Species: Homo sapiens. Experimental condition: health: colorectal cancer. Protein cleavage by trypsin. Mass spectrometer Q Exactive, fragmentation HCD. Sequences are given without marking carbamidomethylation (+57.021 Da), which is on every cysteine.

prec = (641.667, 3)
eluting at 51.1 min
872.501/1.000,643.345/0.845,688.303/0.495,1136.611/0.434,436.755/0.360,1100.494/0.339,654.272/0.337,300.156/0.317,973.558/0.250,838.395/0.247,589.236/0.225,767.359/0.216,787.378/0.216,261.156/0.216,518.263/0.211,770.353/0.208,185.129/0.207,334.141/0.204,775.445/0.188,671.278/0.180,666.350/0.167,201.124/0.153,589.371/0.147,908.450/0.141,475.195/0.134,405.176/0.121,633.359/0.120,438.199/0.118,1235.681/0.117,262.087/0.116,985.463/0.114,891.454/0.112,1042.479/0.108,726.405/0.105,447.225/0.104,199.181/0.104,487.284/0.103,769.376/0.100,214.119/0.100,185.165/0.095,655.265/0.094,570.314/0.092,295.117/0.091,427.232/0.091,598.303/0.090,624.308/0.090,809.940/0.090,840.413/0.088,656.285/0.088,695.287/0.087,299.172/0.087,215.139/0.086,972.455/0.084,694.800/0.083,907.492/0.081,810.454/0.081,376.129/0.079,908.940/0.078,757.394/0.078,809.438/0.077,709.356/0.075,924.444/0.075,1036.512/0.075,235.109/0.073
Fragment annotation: [(262.087, "b2+"), (376.129, "b3+"), (427.232, "internal NVNV"), (436.755, "y7++"), (475.195, "b4+"), (487.284, "y8++"), (589.236, "b5+"), (589.371, "y5+"), (598.303, "internal PWSNL"), (624.308, "b6-CH4SO+"), (671.278, "b6-NH3+"), (688.303, "b6+"), (769.376, "b7-H2O+"), (770.353, "b7-NH3+"), (775.445, "y6+"), (787.378, "b7+"), (872.501, "y7+"), (973.558, "y8+"), (1136.611, "y9+"), (1235.681, "y10+")]
Putative peptide: M(ox)NNVNVVYTPWSNLKK
Estimated probability: 99%
Modified residues: oxidation on M1; Formula: C86H135N23O25S; Calculated monoisotopic mass: 1921.9720 Da; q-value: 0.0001; Organism: Homo sapiens; Residues whose order the peaks leave open: M1-N2, S12-K16